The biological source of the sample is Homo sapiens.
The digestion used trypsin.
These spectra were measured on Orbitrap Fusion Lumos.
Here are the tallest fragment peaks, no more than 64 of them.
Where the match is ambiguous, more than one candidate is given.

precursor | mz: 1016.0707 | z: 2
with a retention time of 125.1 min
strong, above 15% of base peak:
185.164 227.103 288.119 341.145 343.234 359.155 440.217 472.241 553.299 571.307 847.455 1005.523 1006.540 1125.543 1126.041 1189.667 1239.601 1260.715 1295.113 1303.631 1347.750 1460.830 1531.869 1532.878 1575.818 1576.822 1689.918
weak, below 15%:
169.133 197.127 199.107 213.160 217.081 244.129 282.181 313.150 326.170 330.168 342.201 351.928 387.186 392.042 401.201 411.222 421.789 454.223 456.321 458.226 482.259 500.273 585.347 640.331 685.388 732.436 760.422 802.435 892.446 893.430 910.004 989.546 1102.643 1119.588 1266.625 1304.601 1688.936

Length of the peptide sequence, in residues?
19 residues in total.

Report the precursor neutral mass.
The value is 2030.127 Da, the product of (m/z − 1.00728) and 2.

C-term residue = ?
K = lysine.

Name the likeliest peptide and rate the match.
VLSEAAISASLEKFEIPVK
Reliability: 99%

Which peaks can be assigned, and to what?
y_3 (343.234); y_12 (1347.750); b_6 (571.307); y_13 (1460.830); y_11 (1260.715); y_10 (1189.667); y_14 iso1 (1532.878); b_6-18 (553.299); int(SEA) (288.119); int(SEAA) (359.155); y_14 (1531.869); a_2 (185.164); b_15 iso1 (1576.822); b_15 (1575.818); b_5 (500.273); y_9 (1102.643); b_2 (213.160); b_16 (1688.936); int(PV-28) (169.133); y_17^2 (910.004); b_4-18 (411.222); y_6 (732.436); int(SE) (217.081); y_4 (456.321); int(LSEA) (401.201); b_3-18 (282.181); b_5-18 (482.259); int(LSE) (330.168); int(PV) (197.127)

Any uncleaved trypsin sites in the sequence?
Uncut after K13; total 1.

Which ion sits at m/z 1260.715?
m/z 1260.715 is labelled y_11, which refers to the last 11 residues (ASLEKFEIPVK), charge 1+.